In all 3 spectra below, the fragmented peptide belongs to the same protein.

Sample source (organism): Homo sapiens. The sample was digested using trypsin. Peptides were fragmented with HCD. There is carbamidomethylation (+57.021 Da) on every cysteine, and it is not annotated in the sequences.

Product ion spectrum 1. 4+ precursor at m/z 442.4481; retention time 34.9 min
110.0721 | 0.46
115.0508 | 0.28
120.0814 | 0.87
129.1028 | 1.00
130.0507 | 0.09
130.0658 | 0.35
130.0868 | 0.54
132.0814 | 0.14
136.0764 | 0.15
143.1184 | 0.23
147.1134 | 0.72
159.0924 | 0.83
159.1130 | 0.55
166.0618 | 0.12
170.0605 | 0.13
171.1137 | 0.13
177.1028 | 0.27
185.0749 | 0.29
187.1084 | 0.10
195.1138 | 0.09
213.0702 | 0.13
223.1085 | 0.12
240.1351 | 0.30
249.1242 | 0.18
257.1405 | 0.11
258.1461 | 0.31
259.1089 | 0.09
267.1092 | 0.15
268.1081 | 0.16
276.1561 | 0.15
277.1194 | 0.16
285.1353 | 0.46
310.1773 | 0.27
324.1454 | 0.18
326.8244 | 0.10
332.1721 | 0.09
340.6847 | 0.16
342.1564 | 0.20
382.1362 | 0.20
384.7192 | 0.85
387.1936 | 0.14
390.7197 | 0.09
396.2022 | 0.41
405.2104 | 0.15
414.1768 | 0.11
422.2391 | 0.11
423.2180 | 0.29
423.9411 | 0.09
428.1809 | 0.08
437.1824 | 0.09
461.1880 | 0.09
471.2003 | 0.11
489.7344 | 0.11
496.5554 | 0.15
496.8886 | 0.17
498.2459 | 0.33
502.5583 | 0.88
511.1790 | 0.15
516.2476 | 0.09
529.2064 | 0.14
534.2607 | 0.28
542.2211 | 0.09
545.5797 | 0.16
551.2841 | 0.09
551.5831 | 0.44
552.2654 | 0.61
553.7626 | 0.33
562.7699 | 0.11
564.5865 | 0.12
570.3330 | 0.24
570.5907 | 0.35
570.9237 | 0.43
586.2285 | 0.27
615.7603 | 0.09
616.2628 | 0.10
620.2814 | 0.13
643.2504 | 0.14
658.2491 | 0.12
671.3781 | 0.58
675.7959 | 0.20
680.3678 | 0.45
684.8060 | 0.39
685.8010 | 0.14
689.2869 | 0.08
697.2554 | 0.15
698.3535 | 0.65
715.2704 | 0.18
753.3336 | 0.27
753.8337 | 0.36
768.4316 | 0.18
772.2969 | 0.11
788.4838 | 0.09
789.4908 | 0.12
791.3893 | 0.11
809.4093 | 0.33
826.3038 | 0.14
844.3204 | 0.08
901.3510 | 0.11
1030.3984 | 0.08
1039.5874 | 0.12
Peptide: GGFHEDQ(deam)WEKEFEK - 99%
Annotated peaks: 110.0721 H immonium, 115.0508 b2, 120.0814 F immonium, 129.1028 y1-H2O, 130.0658 y2-NH3(2+), 130.0868 y1-NH3, 147.1134 y1, 159.0924 W immonium, 249.1242 int(EF-CO), 257.1405 int(FH-CO), 258.1461 y2-H2O, 259.1089 int(EF-H2O), 267.1092 int(HE), 276.1561 y2, 277.1194 int(EF), 285.1353 int(FH), 332.1721 y5-NH3(2+), 340.6847 y5(2+), 342.1564 int(GFH), 382.1362 int(HED), 396.2022 y6-H2O(2+), 405.2104 y6(2+), 414.1768 int(FHE), 471.2003 int(GFHE), 489.7344 y7-NH3(2+), 498.2459 y7(2+), 502.5583 y11(3+), 511.1790 int(HEDQ(deam)), 529.2064 int(FHED), 534.2607 y4-H2O, 551.5831 y12(3+), 552.2654 y4, 553.7626 y8-H2O(2+), 562.7699 y8(2+), 570.5907 y13(3+), 570.9237 y13(3+) iso1, 620.2814 y9(2+), 643.2504 b6, 675.7959 y10-H2O(2+), 680.3678 y5, 684.8060 y10(2+), 753.3336 y11(2+), 753.8337 y11(2+) iso1, 772.2969 b7, 791.3893 y6-H2O, 809.4093 y6

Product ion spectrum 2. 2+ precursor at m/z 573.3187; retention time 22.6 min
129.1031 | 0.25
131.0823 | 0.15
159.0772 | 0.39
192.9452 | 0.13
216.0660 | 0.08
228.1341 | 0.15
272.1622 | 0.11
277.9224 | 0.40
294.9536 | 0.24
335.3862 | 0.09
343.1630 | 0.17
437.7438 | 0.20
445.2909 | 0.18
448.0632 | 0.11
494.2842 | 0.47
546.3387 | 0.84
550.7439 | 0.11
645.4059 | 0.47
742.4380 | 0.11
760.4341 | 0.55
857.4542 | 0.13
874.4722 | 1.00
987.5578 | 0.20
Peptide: SALNDVTAARK - 99%
Annotated peaks: 129.1031 y1-H2O, 131.0823 a2, 159.0772 b2, 228.1341 int(LN), 272.1622 b3, 343.1630 int(LND), 437.7438 y8(2+), 445.2909 y4, 494.2842 y9(2+), 546.3387 y5, 645.4059 y6, 760.4341 y7, 857.4542 y8-NH3, 874.4722 y8, 987.5578 y9

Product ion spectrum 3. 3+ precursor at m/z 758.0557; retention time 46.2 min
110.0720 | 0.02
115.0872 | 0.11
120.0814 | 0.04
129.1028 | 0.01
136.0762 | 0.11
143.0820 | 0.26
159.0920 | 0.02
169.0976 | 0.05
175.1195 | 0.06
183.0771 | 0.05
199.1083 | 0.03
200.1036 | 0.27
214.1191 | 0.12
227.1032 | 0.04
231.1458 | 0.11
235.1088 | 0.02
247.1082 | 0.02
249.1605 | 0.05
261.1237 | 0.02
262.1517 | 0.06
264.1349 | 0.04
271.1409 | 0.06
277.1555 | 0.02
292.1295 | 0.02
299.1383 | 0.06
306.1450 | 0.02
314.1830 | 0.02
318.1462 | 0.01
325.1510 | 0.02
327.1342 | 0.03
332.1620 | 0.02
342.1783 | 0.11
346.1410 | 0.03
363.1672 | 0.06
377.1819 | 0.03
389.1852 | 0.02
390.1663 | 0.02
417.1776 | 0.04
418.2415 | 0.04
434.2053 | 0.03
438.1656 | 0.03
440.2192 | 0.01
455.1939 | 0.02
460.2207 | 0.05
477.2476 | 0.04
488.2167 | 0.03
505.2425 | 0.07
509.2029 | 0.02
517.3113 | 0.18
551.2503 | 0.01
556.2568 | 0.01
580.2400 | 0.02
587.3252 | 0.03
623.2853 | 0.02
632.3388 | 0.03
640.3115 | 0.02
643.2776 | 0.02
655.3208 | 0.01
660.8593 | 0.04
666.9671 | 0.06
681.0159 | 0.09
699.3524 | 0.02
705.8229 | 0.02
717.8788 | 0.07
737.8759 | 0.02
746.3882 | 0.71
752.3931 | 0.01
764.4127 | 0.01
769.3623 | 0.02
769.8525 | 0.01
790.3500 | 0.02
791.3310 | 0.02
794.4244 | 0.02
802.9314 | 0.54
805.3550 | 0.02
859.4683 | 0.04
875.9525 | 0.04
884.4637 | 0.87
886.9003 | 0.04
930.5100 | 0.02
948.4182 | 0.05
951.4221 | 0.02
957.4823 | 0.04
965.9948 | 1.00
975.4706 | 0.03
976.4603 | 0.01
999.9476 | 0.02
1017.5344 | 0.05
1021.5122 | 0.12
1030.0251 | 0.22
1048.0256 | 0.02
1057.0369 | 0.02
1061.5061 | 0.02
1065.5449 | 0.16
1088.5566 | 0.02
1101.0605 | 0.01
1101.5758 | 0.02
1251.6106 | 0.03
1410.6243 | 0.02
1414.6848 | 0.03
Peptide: AAAQYYLGNFRSALNDVTAAR - 99%
Annotated peaks: 115.0872 a2, 120.0814 F immonium, 136.0762 Y immonium, 143.0820 b2, 175.1195 y1, 200.1036 int(AQ), 214.1191 b3, 264.1349 int(QY-CO), 271.1409 int(AAQ), 292.1295 int(QY), 299.1383 int(YY-CO), 314.1830 a4, 325.1510 b4-NH3, 327.1342 int(YY), 342.1783 b4, 363.1672 int(AQY), 418.2415 y4, 434.2053 int(AAQY), 440.2192 int(YYL), 455.1939 int(QYY), 477.2476 a5, 488.2167 b5-NH3, 505.2425 b5, 517.3113 y5, 587.3252 y11(2+), 632.3388 y6, 660.8593 y12(2+), 717.8788 y13(2+), 737.8759 y14-NH3(2+), 746.3882 y7, 794.4244 y15-NH3(2+), 802.9314 y15(2+), 859.4683 y8, 875.9525 y16-NH3(2+), 884.4637 y16(2+), 930.5100 y9, 957.4823 y17-NH3(2+), 965.9948 y17(2+), 1017.5344 y10, 1021.5122 y18-NH3(2+), 1030.0251 y18(2+), 1057.0369 y19-NH3(2+), 1065.5449 y19(2+), 1101.0605 y20(2+)
Another precursor seems to contribute: LYPEYAQSDFISAFHEDSR/3 at m/z 759.01, with 262.1517 y2, 277.1555 b2, 377.1819 y3, 643.2776 y5, 790.3500 y6, 948.4182 y8, 1061.5061 y9

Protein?
Tetratricopeptide repeat protein 4 (TTC4, O95801).

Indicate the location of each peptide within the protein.
GGFHEDQWEKEFEK (28-41), AAAQYYLGNFRSALNDVTAAR (124-144), SALNDVTAARK (135-145).

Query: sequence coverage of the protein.
Coverage by residue: 36 of 387 (9%).